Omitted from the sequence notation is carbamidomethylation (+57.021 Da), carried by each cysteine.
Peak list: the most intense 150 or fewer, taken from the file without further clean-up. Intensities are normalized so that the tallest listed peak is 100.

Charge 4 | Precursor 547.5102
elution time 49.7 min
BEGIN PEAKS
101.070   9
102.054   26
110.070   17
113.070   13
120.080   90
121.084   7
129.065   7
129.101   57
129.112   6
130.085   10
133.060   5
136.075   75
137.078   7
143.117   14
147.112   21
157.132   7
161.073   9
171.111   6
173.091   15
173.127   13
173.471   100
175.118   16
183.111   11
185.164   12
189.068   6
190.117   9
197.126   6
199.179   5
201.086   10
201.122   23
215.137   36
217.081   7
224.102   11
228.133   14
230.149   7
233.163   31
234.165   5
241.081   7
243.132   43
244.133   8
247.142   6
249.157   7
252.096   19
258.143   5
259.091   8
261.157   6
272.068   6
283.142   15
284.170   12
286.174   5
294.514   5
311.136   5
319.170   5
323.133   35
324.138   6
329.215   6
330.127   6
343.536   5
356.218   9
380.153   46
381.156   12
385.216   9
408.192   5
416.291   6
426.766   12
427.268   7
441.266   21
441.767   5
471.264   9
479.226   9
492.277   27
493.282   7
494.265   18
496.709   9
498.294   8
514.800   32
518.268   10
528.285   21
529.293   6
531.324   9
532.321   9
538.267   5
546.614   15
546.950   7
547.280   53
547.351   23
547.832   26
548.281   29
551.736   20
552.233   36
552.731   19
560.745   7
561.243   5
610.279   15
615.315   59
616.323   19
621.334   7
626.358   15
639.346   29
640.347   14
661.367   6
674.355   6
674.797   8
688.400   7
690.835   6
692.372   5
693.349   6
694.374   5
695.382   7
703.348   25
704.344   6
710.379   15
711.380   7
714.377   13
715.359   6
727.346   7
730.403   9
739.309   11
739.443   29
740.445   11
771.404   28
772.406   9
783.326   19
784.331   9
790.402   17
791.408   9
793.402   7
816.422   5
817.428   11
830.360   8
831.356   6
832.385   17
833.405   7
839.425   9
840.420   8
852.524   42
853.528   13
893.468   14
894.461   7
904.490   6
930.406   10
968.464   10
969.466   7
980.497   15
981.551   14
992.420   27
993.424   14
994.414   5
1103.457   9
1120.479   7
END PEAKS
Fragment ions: 147.112 = y1 +K | 284.170 = y2 +H | 518.268 = y4 +SF | 703.348 = y6 +GQ | 832.385 = y7 +E | 992.420 = y8 +C | 496.709 = y8++ | 1120.479 = y9 +Q | 560.745 = y9++ | 610.279 = y10++ +V | 674.797 = y11++ +E | 739.309 = y12++ +E | 230.149 = b2 +KT | 329.215 = b3 +V | 492.277 = b4 +Y | 639.346 = b5 +F | 710.379 = b6 +A | 839.425 = b7 +E | 968.464 = b8 +E | 129.101 = y1-H2O | 130.085 = y1-NH3 | 1103.457 = y9-NH3 | 551.736 = y9-H2O++ | 552.233 = y9-NH3++ | 621.334 = b5-H2O | 692.372 = b6-H2O | 693.349 = b6-NH3 | 330.127 = internal-AEE | 101.070 = imm(Q) | 102.054 = imm(E) | 110.070 = imm(H) | 120.080 = imm(F) | 136.075 = imm(Y) | 121.084 = imm(F) 13C | 137.078 = imm(Y) 13C | 493.282 = b4 13C | 552.731 = y9-NH3++ 13C | 561.243 = y9++ 13C | 640.347 = b5 13C | 711.380 = b6 13C | 969.466 = b8 13C | 993.424 = y8 13C
Call: KTVYFAEEVQCEGQSFHK
Posterior probability: 99%
PTMs: only the fixed ones
Monoisotopic mass: 2186.0103 Da
Error: +0.7 ppm
Intensity explained: 33%
Bond coverage: 14 of 17
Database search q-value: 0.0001
Neutral mass: 2186.012 Da
Residues the ladder does not order: K1-T2, G13-Q14, S15-F16

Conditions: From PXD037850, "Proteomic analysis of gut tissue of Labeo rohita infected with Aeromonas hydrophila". This one is from Labeo rohita. The sample: material: intestine tissue; treatment: vehicle (PBS injection); time: 48 hours post infection. Peptides were generated by digestion with trypsin. Note that the data were acquired on Orbitrap Fusion with HCD fragmentation.